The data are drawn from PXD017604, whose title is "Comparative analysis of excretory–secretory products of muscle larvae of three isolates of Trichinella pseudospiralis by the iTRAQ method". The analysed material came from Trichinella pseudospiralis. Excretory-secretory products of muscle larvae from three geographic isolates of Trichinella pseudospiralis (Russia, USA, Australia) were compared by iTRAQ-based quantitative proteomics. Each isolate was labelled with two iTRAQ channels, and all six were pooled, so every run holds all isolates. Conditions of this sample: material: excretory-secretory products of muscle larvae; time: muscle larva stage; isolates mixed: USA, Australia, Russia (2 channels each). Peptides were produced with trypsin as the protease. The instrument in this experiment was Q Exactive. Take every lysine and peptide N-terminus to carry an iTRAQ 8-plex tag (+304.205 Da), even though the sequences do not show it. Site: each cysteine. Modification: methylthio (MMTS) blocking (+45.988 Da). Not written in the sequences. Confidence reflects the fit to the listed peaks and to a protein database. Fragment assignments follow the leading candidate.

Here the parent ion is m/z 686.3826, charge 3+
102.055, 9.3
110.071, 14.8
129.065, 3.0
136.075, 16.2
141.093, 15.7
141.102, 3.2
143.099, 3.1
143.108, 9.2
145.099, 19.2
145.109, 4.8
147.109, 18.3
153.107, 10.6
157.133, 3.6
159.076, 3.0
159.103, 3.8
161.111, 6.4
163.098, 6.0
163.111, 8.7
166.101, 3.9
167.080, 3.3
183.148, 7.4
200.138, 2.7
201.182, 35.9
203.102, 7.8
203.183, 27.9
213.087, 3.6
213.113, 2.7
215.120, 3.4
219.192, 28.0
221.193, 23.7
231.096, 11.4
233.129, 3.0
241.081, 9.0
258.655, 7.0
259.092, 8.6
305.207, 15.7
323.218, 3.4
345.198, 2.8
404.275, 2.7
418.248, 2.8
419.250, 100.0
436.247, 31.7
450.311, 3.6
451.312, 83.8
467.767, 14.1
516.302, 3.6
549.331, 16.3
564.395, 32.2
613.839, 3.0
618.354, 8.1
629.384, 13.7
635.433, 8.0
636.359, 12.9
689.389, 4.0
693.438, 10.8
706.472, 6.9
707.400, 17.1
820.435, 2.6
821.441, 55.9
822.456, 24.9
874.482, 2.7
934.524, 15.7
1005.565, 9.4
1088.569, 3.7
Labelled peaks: 451.31 -> y1 +K | 564.40 -> y2 +L | 693.44 -> y3 +E | 436.25 -> b1 +M | 549.33 -> b2 +L | 636.36 -> b3 +S | 707.40 -> b4 +A | 821.44 -> b5 +N | 934.52 -> b6 +L | 1005.57 -> b7 +A | 618.35 -> b3-H2O | 689.39 -> b4-H2O | 102.06 -> imm(E) | 305.21 -> cleaved tag
Proposed sequence: MLSANLATEEELK
How sure: 0.99
Elemental formula: C75[13C]14H153N21[15N]2O29S
Calculated monoisotopic mass: 2056.1336 Da
Cleavages seen: 10 of 12
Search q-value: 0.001
Observed mass: 2056.126 Da